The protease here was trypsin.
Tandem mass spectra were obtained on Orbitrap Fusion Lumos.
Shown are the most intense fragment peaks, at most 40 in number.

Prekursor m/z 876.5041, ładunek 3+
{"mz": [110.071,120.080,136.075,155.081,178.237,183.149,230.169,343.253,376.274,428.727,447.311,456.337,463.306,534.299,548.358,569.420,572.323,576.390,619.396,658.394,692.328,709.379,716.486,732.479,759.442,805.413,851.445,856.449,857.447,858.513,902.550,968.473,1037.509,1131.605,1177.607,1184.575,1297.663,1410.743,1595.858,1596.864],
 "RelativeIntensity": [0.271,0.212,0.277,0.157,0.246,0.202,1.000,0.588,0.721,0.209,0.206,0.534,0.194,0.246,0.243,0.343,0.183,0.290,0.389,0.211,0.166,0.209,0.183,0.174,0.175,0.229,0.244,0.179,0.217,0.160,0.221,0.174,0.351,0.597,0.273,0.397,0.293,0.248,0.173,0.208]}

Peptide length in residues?
21 amino acid residues.

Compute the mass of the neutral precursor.
Subtract 1.00728 from the m/z and multiply the result by 3: 2626.490 Da.

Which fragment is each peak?
376.274 y1
447.311 y2
548.358 y3
619.396 y4
732.479 y5
343.253 b1
456.337 b2
658.394 b4
759.442 b5
858.513 b6
1131.605 b9
230.169 intact tag

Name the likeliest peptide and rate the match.
[+229.1629]-LLSDTVASDPGILQQQLATAK[+229.1629]
Confidence in the match: secure
Also possible: none

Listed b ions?
b1, b2, b4, b5, b6 and b9.

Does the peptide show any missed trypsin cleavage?
Zero.